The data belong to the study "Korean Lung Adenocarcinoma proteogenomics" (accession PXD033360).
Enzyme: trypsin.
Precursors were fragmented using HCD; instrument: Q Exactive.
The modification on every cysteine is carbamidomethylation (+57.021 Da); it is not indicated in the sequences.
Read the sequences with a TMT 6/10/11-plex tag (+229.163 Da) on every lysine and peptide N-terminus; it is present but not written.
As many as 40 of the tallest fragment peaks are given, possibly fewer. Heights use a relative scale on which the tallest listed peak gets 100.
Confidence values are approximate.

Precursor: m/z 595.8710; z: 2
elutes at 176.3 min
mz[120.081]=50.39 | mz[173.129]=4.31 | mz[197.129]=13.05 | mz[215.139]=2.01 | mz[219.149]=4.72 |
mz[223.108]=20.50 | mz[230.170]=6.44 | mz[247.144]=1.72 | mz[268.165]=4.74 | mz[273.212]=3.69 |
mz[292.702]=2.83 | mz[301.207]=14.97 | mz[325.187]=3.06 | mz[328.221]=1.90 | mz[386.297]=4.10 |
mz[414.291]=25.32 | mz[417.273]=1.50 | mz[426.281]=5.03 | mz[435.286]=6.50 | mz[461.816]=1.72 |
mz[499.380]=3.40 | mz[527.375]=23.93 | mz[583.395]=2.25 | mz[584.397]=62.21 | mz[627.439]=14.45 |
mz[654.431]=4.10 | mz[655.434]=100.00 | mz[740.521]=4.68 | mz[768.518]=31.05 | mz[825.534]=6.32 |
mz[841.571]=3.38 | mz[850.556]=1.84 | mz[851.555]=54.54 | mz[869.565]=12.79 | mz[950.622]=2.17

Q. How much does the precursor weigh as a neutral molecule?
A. It comes to 1189.727 Da, via (m/z − 1.00728) × 2.

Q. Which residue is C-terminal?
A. G, glycine.

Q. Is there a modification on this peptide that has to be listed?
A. Negative.

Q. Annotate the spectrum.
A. 223.108 y2; 301.207 b1; 414.291 b2; 527.375 b3; 584.397 b4; 655.434 b5; 768.518 b6; 869.565 b7; 851.555 b7-H2O; 950.622 b8-H2O; 273.212 a1; 386.297 a2; 499.380 a3; 627.439 a5; 740.521 a6; 841.571 a7; 197.129 internal-LT-H2O; 215.139 internal-LT; 219.149 internal-VF-CO; 247.144 internal-VF; 120.081 imm(F); 230.170 whole tag

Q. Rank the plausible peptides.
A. ALLGALTVFG
Estimated probability: 0.99

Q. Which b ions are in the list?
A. b1, b2, b3, b4, b5, b6 and b7.

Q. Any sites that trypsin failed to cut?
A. None.

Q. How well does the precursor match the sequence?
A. By calculation the m/z is 595.8710, which means an error of +0.1 ppm.